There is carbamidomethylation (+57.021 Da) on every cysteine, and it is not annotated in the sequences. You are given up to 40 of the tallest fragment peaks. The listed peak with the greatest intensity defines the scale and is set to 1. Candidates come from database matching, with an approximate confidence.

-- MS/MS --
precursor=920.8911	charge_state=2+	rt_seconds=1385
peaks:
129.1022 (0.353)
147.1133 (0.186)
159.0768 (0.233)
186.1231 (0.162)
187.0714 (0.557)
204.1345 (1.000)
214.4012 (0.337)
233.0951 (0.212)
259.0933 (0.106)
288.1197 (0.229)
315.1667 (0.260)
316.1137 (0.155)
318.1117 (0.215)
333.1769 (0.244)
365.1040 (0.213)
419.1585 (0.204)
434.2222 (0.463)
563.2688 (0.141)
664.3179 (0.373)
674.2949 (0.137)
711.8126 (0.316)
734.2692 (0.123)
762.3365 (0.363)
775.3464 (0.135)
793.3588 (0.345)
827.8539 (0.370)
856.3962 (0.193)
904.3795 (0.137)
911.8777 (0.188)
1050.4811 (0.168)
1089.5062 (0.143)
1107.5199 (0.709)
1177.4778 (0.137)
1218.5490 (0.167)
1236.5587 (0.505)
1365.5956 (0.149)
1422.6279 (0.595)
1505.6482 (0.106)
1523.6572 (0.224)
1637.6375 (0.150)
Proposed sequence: GEMTGEEGEKETETEGK 99%
Theoretical neutral mass: 1839.7680 Da
Precursor mass error: -0.2 ppm
Explained intensity: 92%
From protein: Sodium/potassium/calcium exchanger 1 (Slc24a1, Q91WD8)
Position in protein: 720-736
Taxon: Mus musculus
Measured neutral mass: 1839.768 Da
Peak assignments: y2 at 204.1345, y10 at 1107.5199, y13 at 1422.6279, b2 at 187.0714, y11 at 1236.5587, y4 at 434.2222, y6 at 664.3179, y15++ at 827.8539, y14++ at 762.3365, y1-H2O at 129.1022, y7 at 793.3588, y13++ at 711.8126, y3-H2O at 315.1667, y3 at 333.1769, a2 at 159.0768, int TGE at 288.1197, y14 at 1523.6572, b3 at 318.1117, int MT at 233.0951, b4 at 419.1585, precursor-H2O++ at 911.8777, y1 at 147.1133, y9 at 1050.4811, y11-H2O at 1218.5490, y2-H2O at 186.1231, int GEE at 316.1137, b15 at 1637.6375, y12 at 1365.5956, y10-H2O at 1089.5062, y5 at 563.2688, b11 at 1177.4778, y12-H2O++ at 674.2949, y7-H2O at 775.3464, b7 at 734.2692, y14-H2O at 1505.6482, int EE at 259.0933

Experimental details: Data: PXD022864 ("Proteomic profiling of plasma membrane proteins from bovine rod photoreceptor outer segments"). Species listed for the study: Bos taurus and Mus musculus. Proteomic profiling of photoreceptor outer segment plasma membrane proteins using label-free quantitation. These runs are mouse retina serial sections (protein distribution across retinal layers) and mouse rod outer segment absolute quantification runs. The sample was digested using trypsin. Precursors were fragmented using HCD; instrument: Q Exactive HF.